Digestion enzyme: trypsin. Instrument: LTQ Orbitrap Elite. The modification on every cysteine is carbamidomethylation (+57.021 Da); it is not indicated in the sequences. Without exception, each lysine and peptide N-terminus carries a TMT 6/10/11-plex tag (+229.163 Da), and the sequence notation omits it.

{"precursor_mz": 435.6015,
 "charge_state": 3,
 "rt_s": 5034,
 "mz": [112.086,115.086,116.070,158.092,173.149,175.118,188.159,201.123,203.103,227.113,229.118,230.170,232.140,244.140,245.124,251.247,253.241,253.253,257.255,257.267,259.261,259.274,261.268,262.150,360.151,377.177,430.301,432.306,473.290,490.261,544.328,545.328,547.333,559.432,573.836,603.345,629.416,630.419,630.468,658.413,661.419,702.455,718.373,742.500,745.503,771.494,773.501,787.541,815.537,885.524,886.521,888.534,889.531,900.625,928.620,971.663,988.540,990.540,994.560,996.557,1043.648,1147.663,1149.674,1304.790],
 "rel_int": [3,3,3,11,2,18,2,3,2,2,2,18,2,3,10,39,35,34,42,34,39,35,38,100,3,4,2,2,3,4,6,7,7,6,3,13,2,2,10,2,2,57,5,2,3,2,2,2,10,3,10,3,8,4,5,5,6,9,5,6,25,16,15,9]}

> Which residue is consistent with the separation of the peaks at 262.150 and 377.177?
Gap 115.027: asparagine (N) with deamidation, residue mass 115.027.

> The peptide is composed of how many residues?
Residues: 7.

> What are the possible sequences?
* KDILN(+0.98)SR (confidence 99%)

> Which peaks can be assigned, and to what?
112.086 immonium R-NH3
158.092 y1-NH3
175.118 y1
230.170 whole tag
244.140 y2-H2O
245.124 y2-NH3
262.150 y2
360.151 y3-NH3
377.177 y3
490.261 y4
559.432 a1
603.345 y5
702.455 b2
718.373 y6
787.541 a3
815.537 b3
900.625 a4
928.620 b4
1043.648 b5
1304.790 parent

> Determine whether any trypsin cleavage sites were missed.
The number of missed sites is 1: after K1.